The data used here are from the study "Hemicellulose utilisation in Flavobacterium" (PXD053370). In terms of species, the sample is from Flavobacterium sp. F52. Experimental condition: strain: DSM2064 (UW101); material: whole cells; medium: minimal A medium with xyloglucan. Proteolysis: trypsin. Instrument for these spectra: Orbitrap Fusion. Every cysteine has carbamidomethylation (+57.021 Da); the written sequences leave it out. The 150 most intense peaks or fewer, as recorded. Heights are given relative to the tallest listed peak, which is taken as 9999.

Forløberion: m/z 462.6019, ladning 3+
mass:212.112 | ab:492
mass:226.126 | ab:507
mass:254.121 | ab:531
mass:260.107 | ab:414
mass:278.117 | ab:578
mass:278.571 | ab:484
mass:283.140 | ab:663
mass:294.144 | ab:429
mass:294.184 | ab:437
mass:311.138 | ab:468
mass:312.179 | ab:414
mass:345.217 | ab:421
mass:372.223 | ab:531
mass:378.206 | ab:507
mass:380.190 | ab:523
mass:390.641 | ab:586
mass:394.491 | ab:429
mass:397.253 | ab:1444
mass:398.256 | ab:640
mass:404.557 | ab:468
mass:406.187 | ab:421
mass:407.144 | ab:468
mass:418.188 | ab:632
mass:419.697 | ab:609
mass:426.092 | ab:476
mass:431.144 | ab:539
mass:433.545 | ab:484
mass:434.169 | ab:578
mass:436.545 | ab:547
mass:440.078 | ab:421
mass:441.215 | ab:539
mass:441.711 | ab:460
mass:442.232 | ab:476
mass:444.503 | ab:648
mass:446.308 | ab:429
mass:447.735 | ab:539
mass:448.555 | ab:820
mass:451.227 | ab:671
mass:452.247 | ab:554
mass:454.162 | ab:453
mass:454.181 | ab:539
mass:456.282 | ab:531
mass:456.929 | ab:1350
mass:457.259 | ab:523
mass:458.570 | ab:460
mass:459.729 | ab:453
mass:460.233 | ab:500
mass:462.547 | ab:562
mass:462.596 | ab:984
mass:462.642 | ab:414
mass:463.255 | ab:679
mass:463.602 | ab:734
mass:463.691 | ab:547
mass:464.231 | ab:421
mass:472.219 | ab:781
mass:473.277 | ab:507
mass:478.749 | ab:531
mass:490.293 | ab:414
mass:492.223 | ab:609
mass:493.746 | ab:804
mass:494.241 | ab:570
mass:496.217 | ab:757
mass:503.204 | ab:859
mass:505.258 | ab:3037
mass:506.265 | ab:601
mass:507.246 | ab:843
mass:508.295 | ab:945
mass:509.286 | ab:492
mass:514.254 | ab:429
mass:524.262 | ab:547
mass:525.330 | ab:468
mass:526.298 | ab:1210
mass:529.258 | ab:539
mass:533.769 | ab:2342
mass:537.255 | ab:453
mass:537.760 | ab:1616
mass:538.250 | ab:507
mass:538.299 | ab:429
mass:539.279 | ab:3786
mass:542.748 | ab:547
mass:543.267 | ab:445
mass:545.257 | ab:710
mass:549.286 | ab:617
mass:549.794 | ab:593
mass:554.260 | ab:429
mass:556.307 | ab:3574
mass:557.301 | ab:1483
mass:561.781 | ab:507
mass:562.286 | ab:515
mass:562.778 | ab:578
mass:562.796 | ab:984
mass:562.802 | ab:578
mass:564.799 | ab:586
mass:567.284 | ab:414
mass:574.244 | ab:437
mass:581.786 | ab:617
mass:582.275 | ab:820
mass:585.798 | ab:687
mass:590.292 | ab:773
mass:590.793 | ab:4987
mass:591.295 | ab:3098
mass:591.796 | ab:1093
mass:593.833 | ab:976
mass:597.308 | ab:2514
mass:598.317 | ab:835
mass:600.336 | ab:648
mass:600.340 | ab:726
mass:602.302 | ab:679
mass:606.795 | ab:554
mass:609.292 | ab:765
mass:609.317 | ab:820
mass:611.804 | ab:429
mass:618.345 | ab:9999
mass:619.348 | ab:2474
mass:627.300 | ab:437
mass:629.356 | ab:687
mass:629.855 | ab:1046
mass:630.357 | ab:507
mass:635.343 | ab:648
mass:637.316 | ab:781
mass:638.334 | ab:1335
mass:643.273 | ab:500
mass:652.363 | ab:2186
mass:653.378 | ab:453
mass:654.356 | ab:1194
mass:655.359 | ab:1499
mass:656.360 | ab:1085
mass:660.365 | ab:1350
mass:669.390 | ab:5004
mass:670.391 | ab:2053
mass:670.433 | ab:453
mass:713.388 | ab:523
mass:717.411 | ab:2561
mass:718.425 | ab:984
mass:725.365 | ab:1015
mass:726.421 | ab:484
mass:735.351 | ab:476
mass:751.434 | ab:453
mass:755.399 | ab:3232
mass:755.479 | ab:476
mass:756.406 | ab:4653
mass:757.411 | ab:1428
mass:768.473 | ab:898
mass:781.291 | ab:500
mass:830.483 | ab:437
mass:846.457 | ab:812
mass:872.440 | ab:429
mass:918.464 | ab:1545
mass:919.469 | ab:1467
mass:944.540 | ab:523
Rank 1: KALENLVLDKDK, very strong, 99%
Modifications: none
Molecular formula: C61H108N16O20
Cleavages seen: 7 of 11
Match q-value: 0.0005
Observed mass: 1384.784 Da
Ion assignments: 505.26 -> y4, 618.35 -> y5 +L, 717.41 -> y6 +V, 944.54 -> y8 +NL, 593.83 -> y10²⁺ +LE, 629.36 -> y11²⁺ +A, 556.31 -> b5, 669.39 -> b6 +L, 372.22 -> y3-H2O, 600.34 -> y5-H2O, 538.30 -> b5-H2O, 539.28 -> b5-NH3, 652.36 -> b6-NH3, 751.43 -> b7-NH3, 456.93 -> precursor-NH3³⁺, 456.28 -> internal VLDK, 457.26 -> precursor-NH3³⁺ 13C, 506.27 -> y4 13C, 619.35 -> y5 13C, 629.86 -> y11²⁺ 13C, 630.36 -> y11²⁺ 13C2, 670.39 -> b6 13C